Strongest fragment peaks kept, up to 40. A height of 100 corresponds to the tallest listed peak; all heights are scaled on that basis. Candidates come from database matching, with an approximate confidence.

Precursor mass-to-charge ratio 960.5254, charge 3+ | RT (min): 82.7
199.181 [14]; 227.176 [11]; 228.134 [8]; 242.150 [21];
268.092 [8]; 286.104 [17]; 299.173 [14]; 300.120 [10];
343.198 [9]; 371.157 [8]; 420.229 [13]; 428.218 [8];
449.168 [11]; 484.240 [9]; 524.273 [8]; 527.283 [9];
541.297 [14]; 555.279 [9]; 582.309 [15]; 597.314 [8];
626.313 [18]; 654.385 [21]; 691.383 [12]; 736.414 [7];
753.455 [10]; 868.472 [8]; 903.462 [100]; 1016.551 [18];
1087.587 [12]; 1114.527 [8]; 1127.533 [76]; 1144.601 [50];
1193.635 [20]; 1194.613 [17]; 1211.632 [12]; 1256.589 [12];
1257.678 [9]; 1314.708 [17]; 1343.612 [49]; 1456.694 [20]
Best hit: IIAENLVDNGATLQLGIGAIPDSALAAMK
Reliability: 0.99
Mods: none
Monoisotopic mass: 2878.5474 Da
Cleavages seen: 14 of 28
Neutral mass: 2878.554 Da
Explained peaks:
903.462,y9+
1144.601,y12+
242.150,LQ internal
654.385,b6+
1193.635,b12-H2O+
1016.551,y10+
1314.708,y14+
1194.613,b12-NH3+
299.173,QLG internal
199.181,a2+
541.297,b5+
420.229,y4+
1211.632,b12+
1087.587,y11+
691.383,y7+
227.176,b2+
300.120,PDS internal
753.455,b7+
484.240,PDSAL internal
343.198,TLQ internal
555.279,PDSALA internal
1257.678,y13+
371.157,PDSA internal
428.218,IAEN internal
868.472,b8+
228.134,NL internal
524.273,b5-NH3+

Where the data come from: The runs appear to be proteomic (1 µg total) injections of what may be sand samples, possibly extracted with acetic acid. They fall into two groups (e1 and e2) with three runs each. The proteins underwent trypsin digestion. The experiment used HCD for fragmentation.